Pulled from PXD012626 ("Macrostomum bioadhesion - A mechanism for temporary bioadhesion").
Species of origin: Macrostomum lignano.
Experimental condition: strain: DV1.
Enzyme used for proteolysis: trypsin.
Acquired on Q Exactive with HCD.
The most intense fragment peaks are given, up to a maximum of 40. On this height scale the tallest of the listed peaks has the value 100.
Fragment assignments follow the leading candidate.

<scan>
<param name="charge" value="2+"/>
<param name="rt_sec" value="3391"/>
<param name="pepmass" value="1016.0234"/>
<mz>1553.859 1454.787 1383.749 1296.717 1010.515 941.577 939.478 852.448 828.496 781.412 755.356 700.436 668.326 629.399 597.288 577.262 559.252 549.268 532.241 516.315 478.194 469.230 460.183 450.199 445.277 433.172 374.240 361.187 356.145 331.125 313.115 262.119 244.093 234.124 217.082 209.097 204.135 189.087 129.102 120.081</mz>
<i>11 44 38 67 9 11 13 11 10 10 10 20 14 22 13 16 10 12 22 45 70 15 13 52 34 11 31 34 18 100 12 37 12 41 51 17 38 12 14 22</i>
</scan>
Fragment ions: y2 +GK (204.135), y4 +GI (374.240), y5 +A (445.277), y6 +A (516.315), y7 +L (629.399), y8 +A (700.436), y9 +Q (828.496), y10 +L (941.577), y13 +PEE (1296.717), y14 +S (1383.749), y15 +A (1454.787), y16 +V (1553.859), b2 +SE (217.082), b3 +N (331.125), b4 +F (478.194), b5 +V (577.262), y1-H2O (129.102), b3-H2O (313.115), b4-H2O (460.183), b5-H2O (559.252), a2 (189.087), a4 (450.199), a5 (549.268), NF-CO internal (234.124), EN internal (244.093), NF internal (262.119), PEE internal (356.145), NFV internal (361.187), PEEL internal (469.230), PEELQ internal (597.288), PEELQA internal (668.326), imm. F (120.081)
Assignment: SENFVASPEELQALAAGIGK
Confidence: 99%
Modified residues: none | Molecular formula: C89H143N23O31 | Explained intensity: 90% | Bonds covered: 14 of 19 | Organism: Macrostomum lignano | Neutral mass: 2030.032 Da | Order not shown by the fragments: S1-E2, P8-E10, G17-I18, G19-K20